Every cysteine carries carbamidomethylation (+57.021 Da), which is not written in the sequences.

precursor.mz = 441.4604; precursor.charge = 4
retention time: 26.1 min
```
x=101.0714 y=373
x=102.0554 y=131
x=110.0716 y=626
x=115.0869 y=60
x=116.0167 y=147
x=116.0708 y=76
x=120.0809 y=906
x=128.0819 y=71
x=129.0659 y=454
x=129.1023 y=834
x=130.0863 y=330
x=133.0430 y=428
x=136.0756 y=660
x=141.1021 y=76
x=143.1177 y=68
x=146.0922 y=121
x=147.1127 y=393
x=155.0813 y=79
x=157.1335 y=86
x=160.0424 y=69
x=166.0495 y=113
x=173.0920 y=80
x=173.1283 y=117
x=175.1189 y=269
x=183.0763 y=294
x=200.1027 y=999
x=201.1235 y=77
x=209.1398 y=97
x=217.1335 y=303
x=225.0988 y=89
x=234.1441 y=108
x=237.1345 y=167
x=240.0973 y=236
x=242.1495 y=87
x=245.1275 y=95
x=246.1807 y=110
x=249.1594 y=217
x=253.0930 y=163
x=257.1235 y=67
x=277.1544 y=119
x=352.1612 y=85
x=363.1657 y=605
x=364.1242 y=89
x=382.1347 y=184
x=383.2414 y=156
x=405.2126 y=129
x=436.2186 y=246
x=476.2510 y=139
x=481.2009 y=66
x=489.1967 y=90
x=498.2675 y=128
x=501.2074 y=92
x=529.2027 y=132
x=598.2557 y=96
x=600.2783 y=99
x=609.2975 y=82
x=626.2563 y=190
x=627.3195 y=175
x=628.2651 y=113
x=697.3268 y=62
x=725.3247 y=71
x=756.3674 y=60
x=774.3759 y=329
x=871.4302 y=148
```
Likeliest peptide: AQYLQQCPFEDHVK
Assignment confidence: very high, 99%
Mods: only the fixed ones; Formula: C78H115N21O24S; Error: -1.1 ppm; Share of listed intensity explained: 78%; Bonds covered: 9 of 13; Precursor neutral mass: 1761.812 Da; Order not shown by the fragments: A1-Q2, Q5-C7, F9-E10
Peak identities:
y1+	147.1127
y2+	246.1807
y3+	383.2414
y4+	498.2675
y6+	774.3759
y7+	871.4302
y7++	436.2186
b2+	200.1027
b3+	363.1657
b4+	476.2510
y1-H2O+	129.1023
y1-NH3+	130.0863
y5-H2O+	609.2975
y6-H2O+	756.3674
b2-NH3+	183.0763
internal-HV-CO	209.1398
internal-PF-CO	217.1335
internal-DH-CO	225.0988
internal-HV	237.1345
internal-LQ	242.1495
internal-PF	245.1275
internal-YL-CO	249.1594
internal-DH	253.0930
internal-QQ	257.1235
internal-YL	277.1544
internal-DHV	352.1612
internal-EDH-H2O	364.1242
internal-EDH	382.1347
internal-QYL	405.2126
internal-EDHV	481.2009
internal-PFED	489.1967
internal-FEDH	529.2027
internal-PFEDH	626.2563
internal-PFEDHV	725.3247
immonium Q	101.0714
immonium E	102.0554
immonium H	110.0716
immonium F	120.0809
immonium C(cam)	133.0430
immonium Y	136.0756

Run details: Sample from Homo sapiens. The sample: material: peripheral blood mononuclear cell culture supernatant; treatment: untreated control; extract: secreted proteins; method: Q Exactive shotgun proteomics. The fragmentation method was HCD.